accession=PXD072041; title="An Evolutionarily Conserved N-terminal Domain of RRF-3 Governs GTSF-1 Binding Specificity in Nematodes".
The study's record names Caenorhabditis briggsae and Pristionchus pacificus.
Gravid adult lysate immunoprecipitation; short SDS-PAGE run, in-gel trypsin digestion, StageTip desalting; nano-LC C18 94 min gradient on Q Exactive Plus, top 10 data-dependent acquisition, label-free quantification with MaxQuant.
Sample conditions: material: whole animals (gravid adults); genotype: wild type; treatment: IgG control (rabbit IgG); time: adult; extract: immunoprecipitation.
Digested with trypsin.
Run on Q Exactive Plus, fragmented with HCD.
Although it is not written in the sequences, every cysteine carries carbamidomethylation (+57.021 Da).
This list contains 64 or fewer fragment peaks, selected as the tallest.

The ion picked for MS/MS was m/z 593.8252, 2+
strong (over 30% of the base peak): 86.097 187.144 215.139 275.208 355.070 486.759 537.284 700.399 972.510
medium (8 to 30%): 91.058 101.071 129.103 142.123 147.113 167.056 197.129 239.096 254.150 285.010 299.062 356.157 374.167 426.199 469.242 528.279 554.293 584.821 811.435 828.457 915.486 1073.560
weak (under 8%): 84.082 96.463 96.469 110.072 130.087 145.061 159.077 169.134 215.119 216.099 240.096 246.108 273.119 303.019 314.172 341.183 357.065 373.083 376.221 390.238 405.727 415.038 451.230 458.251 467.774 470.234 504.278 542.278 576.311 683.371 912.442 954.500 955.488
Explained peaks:
mz,ion
147.11,y1 +K
275.21,y2 +K
390.24,y3 +D
504.28,y4 +N
700.40,y6 +PV
828.46,y7 +Q
915.49,y8 +S
458.25,y8^2+
972.51,y9 +G
486.76,y9^2+
1073.56,y10 +T
537.28,y10^2+
215.14,b2 +IT
683.37,b7
912.44,b9 +ND
129.10,y1-H2O
130.09,y1-NH3
811.44,y7-NH3
405.73,y7-H2O^2+
954.50,y9-H2O
955.49,y9-NH3
528.28,y10-H2O^2+
197.13,b2-H2O
254.15,b3-H2O
341.18,b4-H2O
469.24,b5-H2O
187.14,a2
584.82,precursor-H2O^2+
145.06,int(GS)
159.08,int(TG)
216.10,int(SQ)
246.11,int(TGS)
273.12,int(GSQ)
374.17,int(TGSQ)
426.20,int(PVND)
554.29,int(PVNDK)
84.08,K-NH3 immonium
86.10,L/I immonium
101.07,Q immonium
Top hit: ITGSQPVNDKK (confidence 99%)
Modified residues: none
Chemical formula: C50H87N15O18
Cleavages seen: 9 of 10
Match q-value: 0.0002
Protein: Rab-1 (WBGene00090094, A0A454XYU9)
Residues: 190-200
Taxon: Pristionchus pacificus
Precursor neutral mass: 1185.636 Da